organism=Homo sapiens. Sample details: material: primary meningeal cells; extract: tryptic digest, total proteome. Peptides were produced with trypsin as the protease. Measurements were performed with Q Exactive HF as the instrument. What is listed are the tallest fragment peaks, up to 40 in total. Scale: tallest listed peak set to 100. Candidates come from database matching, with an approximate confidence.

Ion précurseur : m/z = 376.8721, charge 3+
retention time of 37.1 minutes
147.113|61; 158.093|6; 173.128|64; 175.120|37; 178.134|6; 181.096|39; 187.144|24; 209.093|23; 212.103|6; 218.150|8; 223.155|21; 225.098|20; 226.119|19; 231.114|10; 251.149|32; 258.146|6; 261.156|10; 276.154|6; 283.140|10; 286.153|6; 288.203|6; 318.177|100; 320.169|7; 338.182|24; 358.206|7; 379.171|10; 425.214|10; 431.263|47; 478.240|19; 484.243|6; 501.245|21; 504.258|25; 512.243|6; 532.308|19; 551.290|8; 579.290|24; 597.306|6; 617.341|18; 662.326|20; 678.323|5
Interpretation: SLHSATTIGNK, confident, 99%
Mods: none | Calculated monoisotopic mass: 1127.5935 Da | Precursor error: +0.9 ppm | Share of listed intensity explained: 58% | Cleavages seen: 7 of 10 | Observed mass: 1127.594 Da
Ion assignments:
147.113|61 y1; 158.093|6 none; 173.128|64 a2; 175.120|37 none; 178.134|6 none; 181.096|39 none; 187.144|24 none; 209.093|23 none; 212.103|6 none; 218.150|8 none; 223.155|21 internal-LH-CO; 225.098|20 internal-HS; 226.119|19 none; 231.114|10 none; 251.149|32 internal-LH; 258.146|6 y5-NH3^2; 261.156|10 y2; 276.154|6 none; 283.140|10 none; 286.153|6 none; 288.203|6 none; 318.177|100 y3; 320.169|7 b3-H2O; 338.182|24 b3; 358.206|7 none; 379.171|10 none; 425.214|10 b4; 431.263|47 y4; 478.240|19 b5-H2O; 484.243|6 none; 501.245|21 none; 504.258|25 none; 512.243|6 none; 532.308|19 y5; 551.290|8 none; 579.290|24 b6-H2O; 597.306|6 none; 617.341|18 none; 662.326|20 none; 678.323|5 none